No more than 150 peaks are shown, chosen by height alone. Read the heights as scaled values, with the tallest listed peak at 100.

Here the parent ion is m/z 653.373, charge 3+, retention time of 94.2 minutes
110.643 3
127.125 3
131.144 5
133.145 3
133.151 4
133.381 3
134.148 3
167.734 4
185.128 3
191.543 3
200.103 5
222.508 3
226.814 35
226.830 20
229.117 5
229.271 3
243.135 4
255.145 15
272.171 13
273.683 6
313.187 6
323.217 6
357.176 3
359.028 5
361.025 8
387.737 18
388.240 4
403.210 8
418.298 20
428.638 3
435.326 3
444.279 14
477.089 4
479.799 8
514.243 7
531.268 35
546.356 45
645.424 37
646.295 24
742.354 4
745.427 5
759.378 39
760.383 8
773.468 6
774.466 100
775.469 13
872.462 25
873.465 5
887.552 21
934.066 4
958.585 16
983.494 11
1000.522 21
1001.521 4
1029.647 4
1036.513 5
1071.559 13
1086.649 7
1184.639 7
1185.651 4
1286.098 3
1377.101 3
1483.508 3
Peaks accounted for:
- 774.47: b4
- 546.36: b2
- 759.38: y6
- 645.42: b3
- 531.27: y4
- 872.46: y7
- 646.30: y5
- 887.55: b5
- 1000.52: y8
- 418.30: b1
- 958.59: b6
- 255.15: y2-NH3
- 272.17: y2
- 775.47: b4 isotope
- 1071.56: y9
- 983.49: y8-NH3
- 403.21: y3
- 760.38: y6 isotope
- 1184.64: y10
- 514.24: y4-NH3
- 1086.65: b7
- 313.19: internal LAQ
- 131.14: tag reporter
- 229.12: internal VE
- 873.47: y7 isotope
- 200.10: internal AQ
- 243.14: internal EL
- 1001.52: y8 isotope
- 742.35: y6-NH3
- 133.15: tag reporter
- 1185.65: y10 isotope
- 127.13: tag reporter
- 357.18: internal QVE
- 185.13: internal LA
- 133.15: tag reporter
- 134.15: tag reporter
ID: (+304.21)-LQVELAQLLDQMPR [99%]
Modified residues: a TMTpro tag on the N-terminus; Cleavages seen: 12 of 13; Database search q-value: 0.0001; Protein: GTPase HflX (hflX, Q6MM17); Protein positions: 127-140; Precursor neutral mass: 1957.097 Da; Order taken from the database: P13-R14

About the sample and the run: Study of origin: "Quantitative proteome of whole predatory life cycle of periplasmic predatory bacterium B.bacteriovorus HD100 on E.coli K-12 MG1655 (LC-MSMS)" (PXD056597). organism=Bdellovibrio bacteriovorus HD100. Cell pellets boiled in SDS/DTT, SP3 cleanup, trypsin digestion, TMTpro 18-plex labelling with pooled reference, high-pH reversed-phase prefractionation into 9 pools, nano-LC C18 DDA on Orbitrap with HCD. Digestion of the proteins employed trypsin. Which instrument? Orbitrap Fusion Lumos.